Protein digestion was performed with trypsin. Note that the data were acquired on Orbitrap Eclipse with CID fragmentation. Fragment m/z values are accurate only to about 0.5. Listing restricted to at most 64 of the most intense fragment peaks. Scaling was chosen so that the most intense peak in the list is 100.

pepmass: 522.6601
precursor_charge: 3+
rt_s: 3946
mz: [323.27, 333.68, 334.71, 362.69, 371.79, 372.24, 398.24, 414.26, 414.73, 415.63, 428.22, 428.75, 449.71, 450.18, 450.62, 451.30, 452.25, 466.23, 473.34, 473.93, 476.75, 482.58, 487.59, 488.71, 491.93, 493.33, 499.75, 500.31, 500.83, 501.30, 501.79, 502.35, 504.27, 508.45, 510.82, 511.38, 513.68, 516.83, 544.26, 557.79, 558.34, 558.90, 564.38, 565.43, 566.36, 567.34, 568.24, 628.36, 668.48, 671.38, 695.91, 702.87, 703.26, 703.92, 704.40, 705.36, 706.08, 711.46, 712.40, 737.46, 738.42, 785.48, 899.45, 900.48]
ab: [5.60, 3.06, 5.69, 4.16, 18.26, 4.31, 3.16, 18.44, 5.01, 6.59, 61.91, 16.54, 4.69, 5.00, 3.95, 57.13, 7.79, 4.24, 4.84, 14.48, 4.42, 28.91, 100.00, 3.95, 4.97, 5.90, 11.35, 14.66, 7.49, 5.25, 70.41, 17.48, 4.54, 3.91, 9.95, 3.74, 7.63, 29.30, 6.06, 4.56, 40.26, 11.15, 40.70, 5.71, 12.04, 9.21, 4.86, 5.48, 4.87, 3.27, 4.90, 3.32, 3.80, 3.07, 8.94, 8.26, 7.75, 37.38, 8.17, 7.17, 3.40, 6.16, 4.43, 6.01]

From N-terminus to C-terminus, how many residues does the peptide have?
The peptide is 8 residues long.

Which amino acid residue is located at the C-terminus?
Lysine, i.e. K.

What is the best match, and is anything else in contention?
[TMTpro]-HVSNIFLK[TMTpro], 99%

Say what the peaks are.
m/z 371.79: b4^2+
m/z 414.26: a1
m/z 428.22: b5^2+
m/z 451.30: y1
m/z 452.25: y1 13C
m/z 501.79: b6^2+
m/z 516.83: p-18^3+
m/z 558.34: b7^2+
m/z 564.38: y2
m/z 565.43: y2 13C
m/z 628.36: b3
m/z 711.46: y3
m/z 712.40: y3 13C